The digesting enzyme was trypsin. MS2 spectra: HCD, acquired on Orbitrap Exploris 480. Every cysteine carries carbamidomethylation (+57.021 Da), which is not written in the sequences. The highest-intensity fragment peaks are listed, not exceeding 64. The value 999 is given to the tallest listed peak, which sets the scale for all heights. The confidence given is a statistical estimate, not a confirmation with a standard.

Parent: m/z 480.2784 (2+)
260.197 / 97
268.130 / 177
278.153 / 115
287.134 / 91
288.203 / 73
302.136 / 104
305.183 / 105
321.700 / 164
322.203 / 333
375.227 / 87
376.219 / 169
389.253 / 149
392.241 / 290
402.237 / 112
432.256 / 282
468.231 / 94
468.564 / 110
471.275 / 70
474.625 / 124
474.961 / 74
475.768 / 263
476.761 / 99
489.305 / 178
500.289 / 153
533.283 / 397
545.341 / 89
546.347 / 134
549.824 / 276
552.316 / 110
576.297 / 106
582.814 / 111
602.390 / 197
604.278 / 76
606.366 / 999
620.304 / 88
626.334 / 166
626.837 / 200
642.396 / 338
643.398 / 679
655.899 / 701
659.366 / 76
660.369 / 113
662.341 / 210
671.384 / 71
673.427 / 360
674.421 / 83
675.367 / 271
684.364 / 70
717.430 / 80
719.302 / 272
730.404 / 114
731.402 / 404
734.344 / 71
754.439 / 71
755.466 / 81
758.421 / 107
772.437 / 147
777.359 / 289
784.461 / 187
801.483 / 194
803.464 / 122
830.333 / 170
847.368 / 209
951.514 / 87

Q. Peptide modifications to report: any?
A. None.

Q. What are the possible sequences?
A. SAQALLAASK, confident, 99%

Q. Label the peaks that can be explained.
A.
ion	m/z
b(3)	287.134
y(3)	305.183
y(4)	376.219
y(8)-H2O++	392.241
parent-H2O++	471.275
y(5)	489.305
y(6)	602.390
y(7)	673.427
y(8)-NH3	784.461
y(8)	801.483

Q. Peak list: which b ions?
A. b3.

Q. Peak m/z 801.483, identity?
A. You are looking at y(8) at m/z 801.483, which corresponds to the last 8 residues (QALLAASK), charge 1+.